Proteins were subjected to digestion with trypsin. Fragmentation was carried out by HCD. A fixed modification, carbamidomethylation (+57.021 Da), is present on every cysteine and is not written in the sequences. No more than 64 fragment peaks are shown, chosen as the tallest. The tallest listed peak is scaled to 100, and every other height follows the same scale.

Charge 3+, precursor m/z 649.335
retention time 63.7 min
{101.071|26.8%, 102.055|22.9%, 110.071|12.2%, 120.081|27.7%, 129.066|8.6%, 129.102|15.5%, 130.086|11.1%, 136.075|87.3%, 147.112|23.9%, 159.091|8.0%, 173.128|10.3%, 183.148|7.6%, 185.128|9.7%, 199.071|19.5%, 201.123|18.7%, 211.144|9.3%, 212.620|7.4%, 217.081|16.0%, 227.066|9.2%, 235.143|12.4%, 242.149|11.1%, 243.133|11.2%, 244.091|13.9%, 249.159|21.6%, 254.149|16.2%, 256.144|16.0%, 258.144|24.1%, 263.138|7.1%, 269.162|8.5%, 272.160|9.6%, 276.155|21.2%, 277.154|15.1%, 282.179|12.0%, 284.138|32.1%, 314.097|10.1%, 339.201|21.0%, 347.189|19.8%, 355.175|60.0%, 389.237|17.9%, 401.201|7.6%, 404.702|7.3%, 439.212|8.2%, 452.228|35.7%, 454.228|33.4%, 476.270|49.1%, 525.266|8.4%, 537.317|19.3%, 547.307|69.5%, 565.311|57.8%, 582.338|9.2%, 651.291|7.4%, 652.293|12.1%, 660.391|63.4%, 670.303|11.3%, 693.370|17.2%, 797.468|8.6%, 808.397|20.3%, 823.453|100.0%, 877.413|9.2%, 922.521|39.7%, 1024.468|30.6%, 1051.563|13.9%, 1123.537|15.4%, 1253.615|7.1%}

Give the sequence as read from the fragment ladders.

The uncharged mass of the precursor at m/z 649.335 (3+) is 1944.983 Da.

The y ions, taken from the C-terminus, build up from water plus a proton (19.018):
y1 147.112: +128.094 = K
y2 276.155: +129.043 = E
y3 389.237: +113.082 = L/I
y4 476.270: +87.033 = S
y5 547.307: +71.037 = A
y6 660.391: +113.084 = L/I
y7 823.453: +163.062 = Y
y8 922.521: +99.068 = V
y9 1051.563: +129.042 = E
y11 1253.615: +202.052 = perhaps D + S (order unknown)
Delta (MH+ - last y): 692.38 = an unresolved gap

Take a proton (1.007) as the start and read the b series from the N-terminus:
b2 284.138: +283.131 = perhaps P + W (order unknown)
b3 355.175: +71.037 = A
b4 452.228: +97.053 = P
b5 565.311: +113.083 = L/I
b6 693.370: +128.059 = Q
b7 808.397: +115.027 = D
b9 1024.468: +216.071 = perhaps D + T, or E + S (order unknown)
b10 1123.537: +99.069 = V

b 808.397 plus y 1051.563 differs from the neutral mass plus two protons by 87.04 = S

That gives [gap 283.131]APLQDSEVYLASLEK; these steps do not settle the rest. L is written for L/I.

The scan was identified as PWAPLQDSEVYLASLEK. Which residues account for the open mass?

PW weighs 283.132, for the gap of 283.131.
Its calculated mass is 1944.983 Da, and the precursor gives 1944.983.

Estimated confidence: near certain
Peak annotations: Imm-Q 101.071, Imm-E 102.055, y1-H2O 129.102, y1-NH3 130.086, Imm-Y 136.075, y1 147.112, Imm-W 159.091, internal SL-CO 173.128, internal PL-CO 183.148, internal LA 185.128, internal SE-H2O 199.071, internal SL 201.123, internal PL 211.144, internal SE 217.081, internal VY-CO 235.143, internal LQ 242.149, internal LE 243.133, internal QD 244.091, internal YL-CO 249.159, internal LAS-H2O 254.149, a2 256.144, y2-H2O 258.144, internal VY 263.138, internal LAS 272.160, y2 276.155, internal YL 277.154, internal APL 282.179, b2 284.138, internal PLQ 339.201, b3 355.175, y3 389.237, internal ASLE 401.201, b4 452.228, internal PLQD 454.228, y4 476.270, a5 537.317, y5 547.307, b5 565.311, y6 660.391, internal PLQDSE 670.303, b6 693.370, b7 808.397, y7 823.453, b8-H2O 877.413, y8 922.521, b9 1024.468, y9 1051.563, b10 1123.537, y11 1253.615